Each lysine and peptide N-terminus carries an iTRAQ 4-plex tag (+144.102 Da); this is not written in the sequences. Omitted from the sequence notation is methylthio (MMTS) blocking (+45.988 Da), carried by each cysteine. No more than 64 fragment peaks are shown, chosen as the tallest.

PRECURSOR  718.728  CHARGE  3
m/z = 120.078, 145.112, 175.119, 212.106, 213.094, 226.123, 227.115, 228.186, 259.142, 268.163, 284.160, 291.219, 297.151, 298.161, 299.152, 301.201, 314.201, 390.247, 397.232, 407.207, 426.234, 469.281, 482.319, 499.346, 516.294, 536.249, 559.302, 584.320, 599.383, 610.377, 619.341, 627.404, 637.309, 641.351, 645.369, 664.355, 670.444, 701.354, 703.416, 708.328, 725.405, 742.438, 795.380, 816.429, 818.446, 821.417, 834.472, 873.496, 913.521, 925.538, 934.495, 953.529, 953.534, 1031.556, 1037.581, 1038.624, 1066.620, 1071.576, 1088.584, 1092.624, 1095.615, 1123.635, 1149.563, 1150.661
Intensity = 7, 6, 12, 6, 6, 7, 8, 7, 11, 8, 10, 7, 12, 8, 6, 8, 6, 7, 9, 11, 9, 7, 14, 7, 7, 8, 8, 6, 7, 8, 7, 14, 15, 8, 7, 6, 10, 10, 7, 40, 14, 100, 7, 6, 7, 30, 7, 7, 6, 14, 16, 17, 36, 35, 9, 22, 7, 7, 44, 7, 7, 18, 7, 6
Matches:
#1 RVVQDPNIGPLIATEMTR (99%)
PTMs: only the fixed ones
Formula: C90[13C]3H160N27[15N]O28S
Share of listed intensity explained: 59%
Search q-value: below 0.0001
From protein: NADH-quinone oxidoreductase (DN052_09460, A0A2W1KE82)
Position in protein: 128-145
Organism: Acidithiobacillus ferrooxidans
Observed mass: 2153.162 Da
Order not shown by the fragments: R1-V3, P6-N7, M16-T17
Identified fragments:
mz,ion
175.12,y1
259.14,y2-NH3
268.16,int(IGP)
314.20,b4 2+
407.21,y3
482.32,b3-NH3
499.35,b3
536.25,y4
610.38,b4-NH3
627.40,b4
637.31,y5
708.33,y6
725.41,b5-NH3
742.44,b5
821.42,y7
925.54,a7
934.50,y8
953.53,b7
1031.56,y9
1038.62,a8
1066.62,b8
1088.58,y10
1123.64,b9

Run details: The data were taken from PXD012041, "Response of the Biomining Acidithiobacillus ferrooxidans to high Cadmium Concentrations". Sampled organism(s): Acidithiobacillus ferrooxidans ATCC 53993. Digested with trypsin. Tandem mass spectra were obtained on TripleTOF 5600.